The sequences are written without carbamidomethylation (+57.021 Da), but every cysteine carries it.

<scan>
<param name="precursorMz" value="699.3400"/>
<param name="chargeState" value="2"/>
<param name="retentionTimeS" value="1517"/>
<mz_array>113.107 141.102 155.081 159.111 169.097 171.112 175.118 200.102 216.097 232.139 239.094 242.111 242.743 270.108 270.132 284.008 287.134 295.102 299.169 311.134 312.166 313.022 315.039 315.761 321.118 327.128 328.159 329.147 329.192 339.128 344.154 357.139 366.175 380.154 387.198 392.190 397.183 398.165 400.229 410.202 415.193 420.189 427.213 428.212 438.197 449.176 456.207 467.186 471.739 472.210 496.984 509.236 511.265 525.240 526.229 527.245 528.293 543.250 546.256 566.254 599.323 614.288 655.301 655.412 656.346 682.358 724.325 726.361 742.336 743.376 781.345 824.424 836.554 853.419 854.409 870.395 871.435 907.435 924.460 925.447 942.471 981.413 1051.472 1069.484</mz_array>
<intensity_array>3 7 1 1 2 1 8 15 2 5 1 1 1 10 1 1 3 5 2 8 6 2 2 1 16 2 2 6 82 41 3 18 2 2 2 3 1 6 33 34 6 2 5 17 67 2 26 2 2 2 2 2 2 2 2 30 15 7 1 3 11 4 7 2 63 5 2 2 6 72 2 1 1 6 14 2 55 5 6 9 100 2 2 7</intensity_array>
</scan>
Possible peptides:
- (pyro)-QGTSVAQSGAQAPGR - confident
PTMs: cyclisation to pyroglutamate on the N-terminus | Chemical formula: C56H92N20O22 | Calculated monoisotopic mass: 1396.6695 Da | Explained intensity: 83% | Bonds covered: 12 of 14 | Protein: DNA-binding protein REPIN1 (REPIN1, Q9BWE0) | Residues whose order the peaks leave open: Q1-T3
Assignments: 141.102 internal-AP-CO, 155.081 internal-PG, 169.097 internal-AP, 171.112 internal-VA, 175.118 y1, 200.102 internal-AQ, 216.097 internal-QS, 232.139 y2, 242.111 a3, 270.108 b3, 287.134 internal-AQS, 299.169 internal-VAQ, 312.166 y3-NH3, 328.159 internal-GAQA, 329.147 a4, 329.192 y3, 339.128 b4-H2O, 344.154 internal-AQSG, 357.139 b4, 400.229 y4, 427.213 y9-H2O++, 428.212 a5, 438.197 b5-H2O, 456.207 b5, 471.739 y10++, 509.236 b6-H2O, 511.265 y5-NH3, 527.245 b6, 599.323 y6, 655.301 b7, 656.346 y7, 724.325 b8-H2O, 742.336 b8, 743.376 y8, 781.345 b9-H2O, 853.419 y9-H2O, 854.409 y9-NH3, 870.395 b10, 871.435 y9, 924.460 y10-H2O, 925.447 y10-NH3, 942.471 y10, 981.413 b11-NH3, 1051.472 b12-H2O, 1069.484 b12

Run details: This one is from Homo sapiens. Fragmented by HCD.